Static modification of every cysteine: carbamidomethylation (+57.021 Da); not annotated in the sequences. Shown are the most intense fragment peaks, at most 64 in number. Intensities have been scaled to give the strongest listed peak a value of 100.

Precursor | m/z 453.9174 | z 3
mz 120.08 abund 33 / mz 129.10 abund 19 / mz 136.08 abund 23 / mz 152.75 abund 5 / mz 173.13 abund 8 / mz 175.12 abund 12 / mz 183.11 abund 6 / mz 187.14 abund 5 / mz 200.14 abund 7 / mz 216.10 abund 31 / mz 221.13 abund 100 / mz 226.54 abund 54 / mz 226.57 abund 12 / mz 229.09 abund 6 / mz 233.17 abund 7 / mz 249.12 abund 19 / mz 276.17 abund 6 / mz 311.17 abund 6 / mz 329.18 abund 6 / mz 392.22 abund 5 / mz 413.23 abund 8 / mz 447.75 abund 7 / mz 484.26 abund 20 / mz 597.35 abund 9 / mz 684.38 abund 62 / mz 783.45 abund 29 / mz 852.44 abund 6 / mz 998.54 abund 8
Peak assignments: 120.08 is immonium F; 175.12 is y1; 216.10 is int(SQ); 221.13 is a2; 249.12 is b2; 276.17 is y2; 311.17 is int(LSQ-H2O); 329.18 is int(LSQ); 392.22 is y7++; 413.23 is y3; 447.75 is y8-NH3++; 484.26 is y4; 597.35 is y5; 684.38 is y6; 783.45 is y7; 998.54 is y9
Peptide call: TFLSQVSIAHTR (prob. 99%)
Molecular formula: C60H98N18O18
Monoisotopic mass: 1358.7306 Da
Precursor mass error: -0.2 ppm
Share of listed intensity explained: 70%
Backbone bonds with an ion: 9 of 11
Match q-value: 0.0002
Precursor neutral mass: 1358.730 Da

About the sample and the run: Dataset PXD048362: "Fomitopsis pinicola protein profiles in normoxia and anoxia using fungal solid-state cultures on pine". The sample is from Fomitopsis pinicola. Enzyme: trypsin. Instrument = Orbitrap Exploris 480.